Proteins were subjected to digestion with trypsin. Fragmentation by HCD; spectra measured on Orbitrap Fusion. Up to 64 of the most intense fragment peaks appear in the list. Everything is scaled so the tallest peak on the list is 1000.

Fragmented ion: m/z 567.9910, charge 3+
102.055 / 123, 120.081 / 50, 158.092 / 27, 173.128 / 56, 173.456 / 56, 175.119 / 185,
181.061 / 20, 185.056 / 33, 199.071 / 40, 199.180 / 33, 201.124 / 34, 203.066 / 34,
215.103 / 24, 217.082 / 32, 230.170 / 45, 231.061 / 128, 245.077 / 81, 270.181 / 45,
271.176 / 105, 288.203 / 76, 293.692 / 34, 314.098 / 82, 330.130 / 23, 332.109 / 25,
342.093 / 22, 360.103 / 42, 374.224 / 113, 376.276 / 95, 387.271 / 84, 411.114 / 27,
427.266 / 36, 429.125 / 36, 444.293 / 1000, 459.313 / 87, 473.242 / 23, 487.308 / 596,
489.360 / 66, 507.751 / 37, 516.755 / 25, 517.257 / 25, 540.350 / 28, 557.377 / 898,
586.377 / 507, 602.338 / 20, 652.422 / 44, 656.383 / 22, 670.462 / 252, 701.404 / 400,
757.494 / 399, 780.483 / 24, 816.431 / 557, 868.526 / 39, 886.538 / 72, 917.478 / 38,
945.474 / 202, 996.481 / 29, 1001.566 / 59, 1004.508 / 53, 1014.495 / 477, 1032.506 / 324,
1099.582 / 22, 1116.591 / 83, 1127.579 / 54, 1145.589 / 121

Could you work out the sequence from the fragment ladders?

With a charge of 3+, the precursor at m/z 567.9910 amounts to 1700.951 Da as a neutral molecule.

Start at 19.018 (water plus a proton) and follow the y series from the C-terminus:
y1 175.119: +156.101 = R
y2 288.203: +113.084 = L/I
y3 387.271: +99.068 = V
y4 444.293: +57.022 = G
y5 557.377: +113.084 = L/I
y6 670.462: +113.085 = L/I
y7 757.494: +87.032 = S
y8 886.538: +129.044 = E
y9 1001.566: +115.028 = D
y10 1116.591: +115.025 = D
The last y ion falls 585.37 short of MH+, which corresponds to an unassigned stretch

The b series is read from the N-terminus and starts from a proton (1.007):
b2 374.224: +373.217 = possibly G + S, after taking off the terminal +229.16
b3 487.308: +113.084 = L/I
b4 586.377: +99.069 = V
b5 701.404: +115.027 = D
b6 816.431: +115.027 = D
b7 945.474: +129.043 = E
b8 1032.506: +87.032 = S
b9 1145.589: +113.083 = L/I

Sequence with mass gaps: [gap 373.217]LVDDESLLGVLR. L stands for leucine or isoleucine, which have the same mass.

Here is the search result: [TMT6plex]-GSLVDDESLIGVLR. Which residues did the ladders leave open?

373.217: [TMT6plex]-GS, 373.216 by calculation
Peptide mass: 1700.951 Da (calculated).

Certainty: almost certain, 99%
Peak identities: 102.055 [imm(E)], 158.092 [y1-17], 173.128 [internal SL-28], 175.119 [y1], 199.071 [internal ES-18], 201.124 [internal SL], 203.066 [internal DD-28], 215.103 [internal VD], 217.082 [internal ES], 230.170 [whole tag], 231.061 [internal DD], 245.077 [internal DE], 270.181 [internal IGV], 271.176 [y2-17], 288.203 [y2], 314.098 [internal DES-18], 330.130 [internal VDD], 332.109 [internal DES], 342.093 [internal DDE-18], 360.103 [internal DDE], 374.224 [b2], 387.271 [y3], 427.266 [y4-17], 444.293 [y4], 459.313 [a3], 487.308 [b3], 540.350 [y5-17], 557.377 [y5], 586.377 [b4], 670.462 [y6], 701.404 [b5], 757.494 [y7], 816.431 [b6], 868.526 [y8-18], 886.538 [y8], 917.478 [a7], 945.474 [b7], 1001.566 [y9], 1004.508 [a8], 1014.495 [b8-18], 1032.506 [b8], 1116.591 [y10], 1127.579 [b9-18], 1145.589 [b9]